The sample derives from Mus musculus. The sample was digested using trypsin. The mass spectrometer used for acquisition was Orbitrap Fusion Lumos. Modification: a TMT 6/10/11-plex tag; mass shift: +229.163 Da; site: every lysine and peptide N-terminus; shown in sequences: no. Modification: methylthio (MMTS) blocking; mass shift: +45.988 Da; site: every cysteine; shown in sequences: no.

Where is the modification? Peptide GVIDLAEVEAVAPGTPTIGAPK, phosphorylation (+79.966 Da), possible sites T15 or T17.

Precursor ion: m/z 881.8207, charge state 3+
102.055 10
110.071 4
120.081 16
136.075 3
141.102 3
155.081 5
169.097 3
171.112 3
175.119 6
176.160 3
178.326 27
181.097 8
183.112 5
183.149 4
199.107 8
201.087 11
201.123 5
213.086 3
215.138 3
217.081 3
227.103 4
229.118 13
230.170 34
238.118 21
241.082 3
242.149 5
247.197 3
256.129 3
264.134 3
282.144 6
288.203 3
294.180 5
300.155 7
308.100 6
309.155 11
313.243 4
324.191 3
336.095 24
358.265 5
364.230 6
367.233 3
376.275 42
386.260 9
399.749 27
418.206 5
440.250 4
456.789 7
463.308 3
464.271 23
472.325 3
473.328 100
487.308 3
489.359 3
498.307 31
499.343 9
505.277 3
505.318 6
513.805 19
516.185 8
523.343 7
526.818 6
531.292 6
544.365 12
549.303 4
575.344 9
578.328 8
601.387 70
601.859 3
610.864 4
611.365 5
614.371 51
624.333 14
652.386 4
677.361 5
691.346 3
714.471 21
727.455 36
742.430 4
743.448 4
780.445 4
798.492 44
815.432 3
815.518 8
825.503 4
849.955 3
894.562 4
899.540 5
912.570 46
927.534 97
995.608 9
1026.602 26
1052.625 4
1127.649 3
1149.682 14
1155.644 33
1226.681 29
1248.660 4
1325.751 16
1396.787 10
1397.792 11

The signal assigned to y7++ at 456.789, y6+ at 815.518 and y7+ at 912.570 is compatible with T15 and not with T17. GVIDLAEVEAVAPGT[Phospho]PTIGAPK, modified at T15.

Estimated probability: 0.99
Marked peaks: imm(E) (102.055), int AP-CO (141.102), int PG (155.081), int AP (169.097), int AV (171.112), int PT-H2O (181.097), int PT (199.107), int AE (201.087), int ID-CO (201.123), int TI (215.138), int ID (229.118), intact tag (230.170), int AVA (242.149), int DLA (300.155), int PGT[Phospho] (336.095), a2+ (358.265), y1+ (376.275), b2+ (386.260), y6-NH3++ (399.749), int PTIGA (440.250), y7++ (456.789), y2+ (473.328), y8-H3PO4++ (498.307), b3+ (499.343), y9-H3PO4++ (526.818), y3+ (544.365), y10-H3PO4++ (575.344), y4+ (601.387), y11-H3PO4++ (610.864), y11-H3PO4++ isotope (611.365), b4+ (614.371), y10++ (624.333), y5+ (714.471), b5+ (727.455), b6+ (798.492), y6+ (815.518), y15-H2O++ (849.955), y7-H2O+ (894.562), a7+ (899.540), y7+ (912.570), b7+ (927.534), y8-H3PO4+ (995.608), b8+ (1026.602), y9-H3PO4+ (1052.625), a9+ (1127.649), y10-H3PO4+ (1149.682), b9+ (1155.644), b10+ (1226.681), b11+ (1325.751), b12+ (1396.787), b12+ isotope (1397.792)